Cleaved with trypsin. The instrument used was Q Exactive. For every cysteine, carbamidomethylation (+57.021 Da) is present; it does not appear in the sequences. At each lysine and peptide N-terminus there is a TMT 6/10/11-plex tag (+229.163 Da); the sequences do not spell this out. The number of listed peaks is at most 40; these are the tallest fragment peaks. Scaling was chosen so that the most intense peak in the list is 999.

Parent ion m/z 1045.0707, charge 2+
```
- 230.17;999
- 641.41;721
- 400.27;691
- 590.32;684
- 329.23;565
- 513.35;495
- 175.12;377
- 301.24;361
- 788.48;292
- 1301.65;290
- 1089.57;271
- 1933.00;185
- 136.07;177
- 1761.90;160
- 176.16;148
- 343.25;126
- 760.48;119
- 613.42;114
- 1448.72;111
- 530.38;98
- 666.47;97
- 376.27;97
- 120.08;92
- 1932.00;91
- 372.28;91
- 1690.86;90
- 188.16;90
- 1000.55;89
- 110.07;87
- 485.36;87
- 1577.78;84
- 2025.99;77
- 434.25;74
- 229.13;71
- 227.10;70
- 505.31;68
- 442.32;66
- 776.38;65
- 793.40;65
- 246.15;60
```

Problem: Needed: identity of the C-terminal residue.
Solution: R = arginine.

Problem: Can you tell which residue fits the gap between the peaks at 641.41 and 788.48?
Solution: The residue matching the gap of 147.07 is phenylalanine (F), residue mass 147.07.

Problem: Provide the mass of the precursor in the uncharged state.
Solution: Take the m/z, subtract 1.00728, multiply what remains by 2, and you get 2088.127 Da.

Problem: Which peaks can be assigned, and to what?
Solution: 175.12 y1 | 246.15 y2 | 590.32 y6 | 776.38 y8 | 1089.57 y11 | 1301.65 y13 | 1448.72 y14 | 329.23 b1 | 400.27 b2 | 513.35 b3 | 641.41 b4 | 788.48 b5 | 1000.55 b7 | 229.13 y2-NH3 | 301.24 a1 | 372.28 a2 | 485.36 a3 | 613.42 a4 | 760.48 a5 | 120.08 immonium F | 230.17 intact tag

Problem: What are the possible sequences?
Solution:
* VALQFPDSLLADSASVAR	confident, 99%

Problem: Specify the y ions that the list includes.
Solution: y1, y2, y6, y8, y11, y13 and y14.

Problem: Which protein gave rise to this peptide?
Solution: 2-(3-amino-3-carboxypropyl)histidine synthase subunit 2 (dph2, A7SKJ3), residues 61 to 78.

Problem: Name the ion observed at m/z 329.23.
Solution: Peak at m/z 329.23, assigned b1: the first residue (V), charge 1+.

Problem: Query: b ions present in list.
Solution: b1, b2, b3, b4, b5 and b7.